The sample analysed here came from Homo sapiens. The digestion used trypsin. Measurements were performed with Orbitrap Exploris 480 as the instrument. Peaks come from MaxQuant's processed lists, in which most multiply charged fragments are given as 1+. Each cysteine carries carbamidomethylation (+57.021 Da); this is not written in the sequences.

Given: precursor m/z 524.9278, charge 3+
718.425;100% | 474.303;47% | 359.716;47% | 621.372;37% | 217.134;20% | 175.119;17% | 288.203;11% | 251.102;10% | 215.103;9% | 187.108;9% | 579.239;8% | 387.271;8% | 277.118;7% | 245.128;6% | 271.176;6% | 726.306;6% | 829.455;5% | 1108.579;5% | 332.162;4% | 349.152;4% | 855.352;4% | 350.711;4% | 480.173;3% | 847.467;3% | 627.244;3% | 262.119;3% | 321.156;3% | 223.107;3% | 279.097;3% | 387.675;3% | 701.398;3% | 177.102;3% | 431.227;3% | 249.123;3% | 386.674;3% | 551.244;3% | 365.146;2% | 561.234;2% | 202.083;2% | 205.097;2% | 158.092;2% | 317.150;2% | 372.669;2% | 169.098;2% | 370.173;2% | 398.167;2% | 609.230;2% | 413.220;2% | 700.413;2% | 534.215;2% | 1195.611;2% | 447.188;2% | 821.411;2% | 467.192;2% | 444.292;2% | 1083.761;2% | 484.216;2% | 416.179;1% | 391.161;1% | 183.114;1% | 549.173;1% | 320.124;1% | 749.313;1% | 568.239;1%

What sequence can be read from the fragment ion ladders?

The precursor ion at m/z 524.9278 carries charge 3+, so its neutral mass is 1571.762 Da.

Stepping through the y ions from the C-terminus, beginning from water plus a proton (19.018):
y1 175.119: +156.101 = R
y2 288.203: +113.084 = L/I
y3 387.271: +99.068 = V
y4 474.303: +87.032 = S
y5 621.372: +147.069 = F
y6 718.425: +97.053 = P
y7 847.467: +129.042 = E
y? 1108.579: +261.112 = a gap consistent with F + N
y? 1195.611: +87.032 = S
Step from the last y ion to MH+: 377.16 = a gap of unknown composition

b ions in order from the N-terminus, measured from a proton (1.007):
b2 215.103: +214.096 = a gap consistent with D + V
b? 579.239: +364.136 = a gap of unknown composition
b? 726.306: +147.067 = F
b? 855.352: +129.046 = E

The complement of y 1195.611 lies 163.06 from b 215.103: Y
The complement of y 1108.579 lies 114.04 from b 579.239: maybe N, or G + G

So far the sequence reads <gap 214.096>YS<gap 114.04>FEPFSVLR, with masses in place of the unread parts. I and L are not distinguished.

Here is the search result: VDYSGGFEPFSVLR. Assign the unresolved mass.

214.096 Da is VD, whose residues add up to 214.095.
114.04 Da is GG, whose residues add up to 114.043.
The peptide's calculated mass is 1571.762 Da.

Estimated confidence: secure
Marked peaks: 158.092 = y1-NH3; 175.119 = y1; 177.102 = int(GF-CO); 187.108 = a2; 202.083 = int(SGG); 205.097 = int(GF); 215.103 = b2; 217.134 = int(PF-CO); 223.107 = int(YS-CO); 245.128 = int(PF); 249.123 = int(FE-CO); 251.102 = int(YS); 262.119 = int(GGF); 271.176 = y2-NH3; 277.118 = int(FE); 279.097 = int(DY); 288.203 = y2; 332.162 = int(PFS); 349.152 = int(SGGF); 350.711 = y6-H2O(2+); 359.716 = y6(2+); 365.146 = int(YSGG); 387.271 = y3; 391.161 = int(GGFE); 431.227 = int(PFSV); 447.188 = b4-H2O; 474.303 = y4; 551.244 = a6; 561.234 = b6-H2O; 579.239 = b6; 621.372 = y5; 700.413 = y6-H2O; 701.398 = y6-NH3; 718.425 = y6; 726.306 = b7; 829.455 = y7-H2O; 847.467 = y7; 855.352 = b8; 1108.579 = y10; 1195.611 = y11